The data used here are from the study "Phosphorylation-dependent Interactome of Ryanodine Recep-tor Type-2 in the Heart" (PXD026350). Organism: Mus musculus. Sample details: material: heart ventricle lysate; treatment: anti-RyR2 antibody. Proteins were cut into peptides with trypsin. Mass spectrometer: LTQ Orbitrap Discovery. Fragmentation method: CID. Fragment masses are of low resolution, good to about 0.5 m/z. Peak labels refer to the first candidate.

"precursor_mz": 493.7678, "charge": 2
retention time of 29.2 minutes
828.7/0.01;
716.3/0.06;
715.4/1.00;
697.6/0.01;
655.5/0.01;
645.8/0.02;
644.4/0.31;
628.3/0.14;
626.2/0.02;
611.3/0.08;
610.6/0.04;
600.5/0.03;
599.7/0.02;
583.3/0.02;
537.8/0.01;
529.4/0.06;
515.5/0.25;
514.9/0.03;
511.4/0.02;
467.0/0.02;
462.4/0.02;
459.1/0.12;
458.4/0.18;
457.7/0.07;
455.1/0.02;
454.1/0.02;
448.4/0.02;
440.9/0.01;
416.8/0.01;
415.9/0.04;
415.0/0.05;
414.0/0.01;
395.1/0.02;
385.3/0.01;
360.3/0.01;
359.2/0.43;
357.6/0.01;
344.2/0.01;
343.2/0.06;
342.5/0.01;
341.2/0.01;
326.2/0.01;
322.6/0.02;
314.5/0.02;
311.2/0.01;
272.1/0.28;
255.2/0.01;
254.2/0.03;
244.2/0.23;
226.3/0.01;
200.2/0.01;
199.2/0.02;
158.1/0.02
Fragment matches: 359.2 is y3, 458.4 is y4, 515.5 is y5, 644.4 is y6, 715.4 is y7, 415.0 is y8^2, 272.1 is b2, 343.2 is b3, 529.4 is b5, 628.3 is b6, 254.2 is b2-H2O, 611.3 is b6-NH3, 244.2 is a2, 600.5 is a6, 360.3 is y3+i, 716.3 is y7+i
Sequence: [Carbamidomethyl]-TLAEGVPSR - fair, 75%; or something unlisted - speculative, 25%
Observed mass: 985.521 Da